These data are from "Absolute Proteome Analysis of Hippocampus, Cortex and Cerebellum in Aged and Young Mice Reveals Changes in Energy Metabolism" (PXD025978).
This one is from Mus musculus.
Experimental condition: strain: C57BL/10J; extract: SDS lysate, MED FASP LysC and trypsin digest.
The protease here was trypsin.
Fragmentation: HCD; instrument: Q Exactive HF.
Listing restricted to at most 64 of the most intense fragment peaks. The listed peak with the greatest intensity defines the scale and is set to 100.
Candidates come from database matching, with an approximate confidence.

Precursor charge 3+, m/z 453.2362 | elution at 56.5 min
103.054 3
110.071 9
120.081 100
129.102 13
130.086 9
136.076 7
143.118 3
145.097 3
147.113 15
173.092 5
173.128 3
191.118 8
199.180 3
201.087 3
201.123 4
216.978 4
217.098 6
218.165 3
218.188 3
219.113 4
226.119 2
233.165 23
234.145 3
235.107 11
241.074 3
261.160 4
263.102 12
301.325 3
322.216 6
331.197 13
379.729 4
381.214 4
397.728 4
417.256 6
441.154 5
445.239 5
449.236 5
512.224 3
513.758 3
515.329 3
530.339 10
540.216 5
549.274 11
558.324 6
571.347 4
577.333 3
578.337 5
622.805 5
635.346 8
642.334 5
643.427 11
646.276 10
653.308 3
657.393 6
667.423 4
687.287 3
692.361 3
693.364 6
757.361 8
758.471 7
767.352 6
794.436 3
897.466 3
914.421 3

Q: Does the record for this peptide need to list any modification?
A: No, none to report.

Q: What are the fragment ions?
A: y1 +K at 147.113 | y2 +S at 234.145 | y3 +P at 331.197 | y4 +N at 445.239 | y5 +I at 558.324 | y6 +V at 657.393 | y7++ +H at 397.728 | y8 +C at 897.466 | y8++ at 449.236 | y9++ +E at 513.758 | y10++ +A at 549.274 | y11++ +F at 622.805 | b2 +LF at 261.160 | y1-H2O at 129.102 | y1-NH3 at 130.086 | a2 at 233.165 | internal AE-CO at 173.092 | internal FA-CO at 191.118 | internal AE at 201.087 | internal FA at 219.113 | internal CH at 241.074 | internal AECH at 441.154 | immonium H at 110.071 | immonium F at 120.081

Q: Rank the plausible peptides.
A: LFAECHVINPSK
Confidence in the match: 99%

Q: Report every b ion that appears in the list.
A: b2.

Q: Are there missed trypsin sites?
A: Missed sites: 0.

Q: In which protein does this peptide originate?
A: E3 ubiquitin-protein ligase ARIH1 (Arih1, Q9Z1K5), residues 155 to 166.

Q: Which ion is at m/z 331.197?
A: Ion y3 is the peak at m/z 331.197: the last 3 residues (PSK), charge 1+.